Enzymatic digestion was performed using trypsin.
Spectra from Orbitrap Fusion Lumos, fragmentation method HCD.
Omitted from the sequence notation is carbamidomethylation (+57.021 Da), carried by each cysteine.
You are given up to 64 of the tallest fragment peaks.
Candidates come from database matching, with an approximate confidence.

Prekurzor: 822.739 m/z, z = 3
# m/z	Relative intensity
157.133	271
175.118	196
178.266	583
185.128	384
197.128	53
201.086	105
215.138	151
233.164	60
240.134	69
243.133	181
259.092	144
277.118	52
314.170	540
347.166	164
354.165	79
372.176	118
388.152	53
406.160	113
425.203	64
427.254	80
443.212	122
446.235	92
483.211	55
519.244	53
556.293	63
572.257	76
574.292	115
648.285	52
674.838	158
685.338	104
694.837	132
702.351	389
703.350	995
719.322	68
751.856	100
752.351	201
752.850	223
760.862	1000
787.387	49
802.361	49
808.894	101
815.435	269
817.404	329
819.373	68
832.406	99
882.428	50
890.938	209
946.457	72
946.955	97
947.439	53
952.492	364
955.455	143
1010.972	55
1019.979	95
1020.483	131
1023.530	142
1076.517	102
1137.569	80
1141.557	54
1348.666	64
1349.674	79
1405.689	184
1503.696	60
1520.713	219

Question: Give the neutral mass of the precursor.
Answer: 2465.195 Da; that is (m/z − 1.00728) times 3.

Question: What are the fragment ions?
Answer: 175.118 -> y1 +R, 347.166 -> y3 +GD, 446.235 -> y4 +V, 574.292 -> y5 +Q, 702.351 -> y6 +Q, 815.435 -> y7 +I, 952.492 -> y8 +H, 1023.530 -> y9 +A, 1137.569 -> y10 +N, 1348.666 -> y12 +PN, 674.838 -> y12++, 1405.689 -> y13 +G, 703.350 -> y13++, 946.955 -> b17++, 694.837 -> y13-NH3++, 751.856 -> y14-NH3++, 354.165 -> int(ELE-H2O), 372.176 -> int(ELE), 1349.674 -> y12 13C

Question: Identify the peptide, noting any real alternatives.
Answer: LSELEDFINGPNNAHIQQVGDR (confidence 98%)

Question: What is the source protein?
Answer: Clathrin heavy chain (CLTCL1, A0A096NUG1, Papio anubis), residues 1183 to 1204.